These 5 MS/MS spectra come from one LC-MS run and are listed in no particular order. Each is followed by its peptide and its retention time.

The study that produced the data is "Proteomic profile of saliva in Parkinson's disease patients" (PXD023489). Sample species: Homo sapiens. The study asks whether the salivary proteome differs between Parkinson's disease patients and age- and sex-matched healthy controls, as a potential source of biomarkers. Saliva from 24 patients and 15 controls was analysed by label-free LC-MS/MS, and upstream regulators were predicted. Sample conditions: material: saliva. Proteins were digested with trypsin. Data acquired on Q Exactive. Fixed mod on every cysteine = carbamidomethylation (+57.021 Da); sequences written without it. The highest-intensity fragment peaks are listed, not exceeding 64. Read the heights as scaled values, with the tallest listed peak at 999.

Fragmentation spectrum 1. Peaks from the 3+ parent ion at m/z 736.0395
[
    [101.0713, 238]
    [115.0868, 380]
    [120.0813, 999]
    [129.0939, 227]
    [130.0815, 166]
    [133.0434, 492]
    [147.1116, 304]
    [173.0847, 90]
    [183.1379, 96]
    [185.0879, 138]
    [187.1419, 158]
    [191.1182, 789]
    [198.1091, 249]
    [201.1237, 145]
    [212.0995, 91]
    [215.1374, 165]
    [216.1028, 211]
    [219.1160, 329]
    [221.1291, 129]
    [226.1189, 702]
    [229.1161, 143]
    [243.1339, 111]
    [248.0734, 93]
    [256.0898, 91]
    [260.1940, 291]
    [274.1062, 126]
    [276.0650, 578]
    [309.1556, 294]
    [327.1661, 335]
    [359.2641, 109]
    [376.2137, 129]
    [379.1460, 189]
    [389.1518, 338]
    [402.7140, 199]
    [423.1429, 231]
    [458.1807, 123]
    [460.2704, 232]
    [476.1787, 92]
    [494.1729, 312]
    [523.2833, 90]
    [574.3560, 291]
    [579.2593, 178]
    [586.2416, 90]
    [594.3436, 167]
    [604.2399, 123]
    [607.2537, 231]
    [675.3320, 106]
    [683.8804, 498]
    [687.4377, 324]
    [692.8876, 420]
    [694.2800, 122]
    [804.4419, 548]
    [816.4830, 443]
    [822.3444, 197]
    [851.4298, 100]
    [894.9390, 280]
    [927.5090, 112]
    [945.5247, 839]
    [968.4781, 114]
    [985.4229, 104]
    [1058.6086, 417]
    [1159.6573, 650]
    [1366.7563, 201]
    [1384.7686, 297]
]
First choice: AFCDLSQPQTLEELNTVLK
Match probability: 99%
Ion assignments: imm. Q (101.0713); imm. F (120.0813); imm. C(cam) (133.0434); y1 (147.1116); a2 (191.1182); LS internal (201.1237); TL internal (215.1374); QP internal (226.1189); DL internal (229.1161); LE internal (243.1339); y2 (260.1940); CD internal (276.0650); PQT-H2O internal (309.1556); PQT internal (327.1661); y3 (359.2641); b3 (379.1460); CDL internal (389.1518); CDLS internal (476.1787); b4 (494.1729); y5 (574.3560); a5 (579.2593); b5 (607.2537); y12-H2O^2 (683.8804); y6 (687.4377); y12^2 (692.8876); b6 (694.2800); y7 (816.4830); b7 (822.3444); y8-H2O (927.5090); y8 (945.5247); y9 (1058.6086); y10 (1159.6573); y12-H2O (1366.7563); y12 (1384.7686)
RT (min): 138.7

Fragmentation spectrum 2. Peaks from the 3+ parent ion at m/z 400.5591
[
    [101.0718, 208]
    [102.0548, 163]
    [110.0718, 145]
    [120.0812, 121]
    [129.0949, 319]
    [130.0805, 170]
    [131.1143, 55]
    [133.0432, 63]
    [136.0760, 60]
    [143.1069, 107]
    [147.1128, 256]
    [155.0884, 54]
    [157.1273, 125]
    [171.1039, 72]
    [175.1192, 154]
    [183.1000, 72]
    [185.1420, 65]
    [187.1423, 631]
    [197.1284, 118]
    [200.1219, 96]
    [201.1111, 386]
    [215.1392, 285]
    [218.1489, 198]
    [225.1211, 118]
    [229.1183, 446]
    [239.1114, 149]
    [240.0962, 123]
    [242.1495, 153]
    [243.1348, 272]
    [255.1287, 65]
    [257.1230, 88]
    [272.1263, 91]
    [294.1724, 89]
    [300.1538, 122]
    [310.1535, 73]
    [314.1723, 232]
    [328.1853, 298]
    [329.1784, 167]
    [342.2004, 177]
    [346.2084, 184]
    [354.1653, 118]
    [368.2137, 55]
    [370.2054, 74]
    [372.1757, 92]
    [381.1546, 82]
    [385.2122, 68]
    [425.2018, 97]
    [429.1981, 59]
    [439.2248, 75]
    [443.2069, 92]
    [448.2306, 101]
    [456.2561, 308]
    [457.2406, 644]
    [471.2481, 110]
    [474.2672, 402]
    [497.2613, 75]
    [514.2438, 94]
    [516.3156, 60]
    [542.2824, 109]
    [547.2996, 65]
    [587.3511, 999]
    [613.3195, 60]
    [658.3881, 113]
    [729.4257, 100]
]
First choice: VELEAALQQAK
Match probability: 99%
Ion assignments: imm. Q (101.0718); imm. E (102.0548); y1 (147.1128); y2 (218.1489); b2 (229.1183); EAA internal (272.1263); LEA internal (314.1723); y3-NH3 (329.1784); b3 (342.2004); y3 (346.2084); ELE-H2O internal (354.1653); LQQ internal (370.2054); ELE internal (372.1757); y4-H2O (456.2561); y4-NH3 (457.2406); b4 (471.2481); y4 (474.2672); b5 (542.2824); y5 (587.3511); b6 (613.3195); y6 (658.3881); y7 (729.4257)
RT (min): 71.0

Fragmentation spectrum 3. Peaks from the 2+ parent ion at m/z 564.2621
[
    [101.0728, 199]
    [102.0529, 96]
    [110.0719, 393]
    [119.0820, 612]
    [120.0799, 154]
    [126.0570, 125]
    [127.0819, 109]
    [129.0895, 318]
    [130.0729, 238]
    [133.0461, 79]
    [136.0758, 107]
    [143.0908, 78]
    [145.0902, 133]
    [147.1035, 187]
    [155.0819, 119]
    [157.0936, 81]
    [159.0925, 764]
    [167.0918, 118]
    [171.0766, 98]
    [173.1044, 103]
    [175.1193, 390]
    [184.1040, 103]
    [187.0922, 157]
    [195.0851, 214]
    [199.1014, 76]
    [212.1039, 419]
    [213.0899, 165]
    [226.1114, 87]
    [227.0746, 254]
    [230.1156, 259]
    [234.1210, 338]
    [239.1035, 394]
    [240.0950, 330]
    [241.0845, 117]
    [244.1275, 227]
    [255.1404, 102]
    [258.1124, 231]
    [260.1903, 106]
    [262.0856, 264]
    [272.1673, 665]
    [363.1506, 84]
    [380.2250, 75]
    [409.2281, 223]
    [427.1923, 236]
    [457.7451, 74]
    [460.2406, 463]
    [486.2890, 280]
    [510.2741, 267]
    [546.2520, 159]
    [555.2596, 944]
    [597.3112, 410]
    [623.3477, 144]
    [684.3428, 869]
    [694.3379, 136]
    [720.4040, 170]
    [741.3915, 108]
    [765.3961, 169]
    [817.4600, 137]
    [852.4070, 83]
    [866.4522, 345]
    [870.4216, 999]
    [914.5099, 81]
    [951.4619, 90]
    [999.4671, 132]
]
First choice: QEWSSTHPR
Match probability: 90%
Ion assignments: a1 (101.0728); imm. H (110.0719); imm. W (159.0925); y1 (175.1193); a2 (230.1156); b2-H2O (240.0950); b2-NH3 (241.0845); b2 (258.1124); y2 (272.1673); y3 (409.2281); y4 (510.2741); parent-H2O^2 (555.2596); y5 (597.3112); y6 (684.3428); y7-H2O (852.4070); y7 (870.4216); y8 (999.4671)
RT (min): 19.1

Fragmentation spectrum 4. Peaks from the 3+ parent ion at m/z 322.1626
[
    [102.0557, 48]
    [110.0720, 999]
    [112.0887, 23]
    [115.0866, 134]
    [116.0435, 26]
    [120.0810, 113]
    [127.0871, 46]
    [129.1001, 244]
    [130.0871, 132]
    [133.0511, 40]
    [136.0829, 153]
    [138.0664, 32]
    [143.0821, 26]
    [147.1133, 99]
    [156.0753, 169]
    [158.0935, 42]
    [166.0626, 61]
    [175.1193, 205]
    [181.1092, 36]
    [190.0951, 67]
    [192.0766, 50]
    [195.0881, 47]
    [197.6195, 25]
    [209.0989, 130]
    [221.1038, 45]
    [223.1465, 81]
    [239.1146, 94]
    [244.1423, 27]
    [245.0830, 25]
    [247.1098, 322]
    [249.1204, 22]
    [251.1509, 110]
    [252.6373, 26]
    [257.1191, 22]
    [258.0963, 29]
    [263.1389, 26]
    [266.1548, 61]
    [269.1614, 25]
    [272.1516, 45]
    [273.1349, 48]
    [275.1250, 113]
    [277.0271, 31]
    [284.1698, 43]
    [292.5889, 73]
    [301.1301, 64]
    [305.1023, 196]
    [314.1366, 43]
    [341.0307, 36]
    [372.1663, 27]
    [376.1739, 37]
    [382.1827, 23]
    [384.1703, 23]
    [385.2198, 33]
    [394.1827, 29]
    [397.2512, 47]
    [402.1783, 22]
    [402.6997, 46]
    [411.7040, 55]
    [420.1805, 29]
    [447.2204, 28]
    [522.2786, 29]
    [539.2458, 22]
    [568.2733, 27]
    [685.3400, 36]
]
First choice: AAHYHTHK
Match probability: 99%
Ion assignments: imm. H (110.0720); a2 (115.0866); y1-NH3 (130.0871); b2 (143.0821); y1 (147.1133); y4-H2O^2 (252.6373); y2 (284.1698); AHY internal (372.1663); HTH internal (376.1739); y3 (385.2198); YHT internal (402.1783); y6-H2O^2 (402.6997); y6^2 (411.7040); y7^2 (447.2204); y4 (522.2786); y5 (685.3400)
RT (min): 14.1

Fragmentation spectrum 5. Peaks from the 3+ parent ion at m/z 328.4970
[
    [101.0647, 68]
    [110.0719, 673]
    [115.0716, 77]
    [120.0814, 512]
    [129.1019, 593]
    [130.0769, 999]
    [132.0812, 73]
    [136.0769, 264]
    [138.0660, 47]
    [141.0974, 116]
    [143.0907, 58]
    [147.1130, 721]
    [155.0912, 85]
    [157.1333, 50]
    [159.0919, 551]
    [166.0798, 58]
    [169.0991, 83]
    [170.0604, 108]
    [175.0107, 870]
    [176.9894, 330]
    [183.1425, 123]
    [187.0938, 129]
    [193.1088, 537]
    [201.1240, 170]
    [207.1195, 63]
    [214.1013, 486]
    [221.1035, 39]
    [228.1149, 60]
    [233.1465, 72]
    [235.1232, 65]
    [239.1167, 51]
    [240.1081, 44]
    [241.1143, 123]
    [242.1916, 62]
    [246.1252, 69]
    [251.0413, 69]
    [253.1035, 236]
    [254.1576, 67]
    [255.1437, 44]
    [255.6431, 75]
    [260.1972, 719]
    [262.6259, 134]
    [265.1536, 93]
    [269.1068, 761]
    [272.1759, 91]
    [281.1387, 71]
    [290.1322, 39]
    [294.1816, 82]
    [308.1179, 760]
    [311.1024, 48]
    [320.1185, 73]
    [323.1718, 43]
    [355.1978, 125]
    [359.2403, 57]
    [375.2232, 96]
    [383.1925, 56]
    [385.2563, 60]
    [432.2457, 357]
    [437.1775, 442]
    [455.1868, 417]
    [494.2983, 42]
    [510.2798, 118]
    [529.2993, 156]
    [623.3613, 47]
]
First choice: HMWPGDIK
Match probability: 99%
Ion assignments: imm. H (110.0719); y1-H2O (129.1019); y1 (147.1130); imm. W (159.0919); a2 (241.1143); y2 (260.1972); y5^2 (265.1536); b2 (269.1068); y3 (375.2232); PGDI internal (383.1925); y4 (432.2457); b3-H2O (437.1775); b3 (455.1868); y5 (529.2993)
RT (min): 59.6